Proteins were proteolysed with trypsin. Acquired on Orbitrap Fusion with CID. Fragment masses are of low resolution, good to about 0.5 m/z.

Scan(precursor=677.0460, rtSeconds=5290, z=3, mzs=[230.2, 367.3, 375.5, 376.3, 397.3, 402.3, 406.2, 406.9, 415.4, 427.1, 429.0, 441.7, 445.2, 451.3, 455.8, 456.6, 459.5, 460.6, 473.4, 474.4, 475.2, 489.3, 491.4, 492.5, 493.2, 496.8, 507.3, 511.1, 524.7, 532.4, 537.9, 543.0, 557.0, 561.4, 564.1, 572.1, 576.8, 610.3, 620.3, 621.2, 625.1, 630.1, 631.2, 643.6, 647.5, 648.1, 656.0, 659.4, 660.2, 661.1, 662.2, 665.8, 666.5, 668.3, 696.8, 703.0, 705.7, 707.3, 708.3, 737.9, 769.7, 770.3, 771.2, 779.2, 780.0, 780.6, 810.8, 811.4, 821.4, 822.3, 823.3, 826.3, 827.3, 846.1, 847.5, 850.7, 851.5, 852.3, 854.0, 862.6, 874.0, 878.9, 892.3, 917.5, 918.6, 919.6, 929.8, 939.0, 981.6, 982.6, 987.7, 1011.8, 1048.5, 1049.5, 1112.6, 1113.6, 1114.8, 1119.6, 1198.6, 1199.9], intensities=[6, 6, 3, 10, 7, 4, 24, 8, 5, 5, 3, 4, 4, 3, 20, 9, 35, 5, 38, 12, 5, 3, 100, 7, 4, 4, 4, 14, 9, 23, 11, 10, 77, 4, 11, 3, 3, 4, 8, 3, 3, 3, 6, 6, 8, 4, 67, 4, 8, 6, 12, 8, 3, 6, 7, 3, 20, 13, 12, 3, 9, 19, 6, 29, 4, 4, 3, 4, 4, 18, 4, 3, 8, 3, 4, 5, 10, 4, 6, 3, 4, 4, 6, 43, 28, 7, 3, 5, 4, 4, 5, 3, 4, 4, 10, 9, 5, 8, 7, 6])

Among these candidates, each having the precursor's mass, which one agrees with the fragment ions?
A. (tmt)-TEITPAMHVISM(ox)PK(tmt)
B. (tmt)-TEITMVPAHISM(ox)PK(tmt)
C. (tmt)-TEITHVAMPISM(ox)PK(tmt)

Final answer: C, (tmt)-TEITHVAMPISM(ox)PK(tmt). Matched fragment ions of the b and y series: 12 for A, 9 for B and 22 for C.

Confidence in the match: almost certain
Ions assigned: 491.4 -> b7++, 557.0 -> b8++, 917.5 -> y6, 473.4 -> y2, 459.5 -> y6++, 779.2 -> b12++, 918.6 -> y6 iso1, 406.2 -> b5++, 455.8 -> b6++, 705.7 -> b11++, 707.3 -> y4, 662.2 -> b10++, 474.4 -> y2 iso1, 376.3 -> y1, 1112.6 -> b8, 524.7 -> y7++, 1113.6 -> b8 iso1, 1119.6 -> y8, 620.3 -> y3, 827.3 -> b13++, 1048.5 -> y7, 811.4 -> b5, 981.6 -> b7, 621.2 -> y3 iso1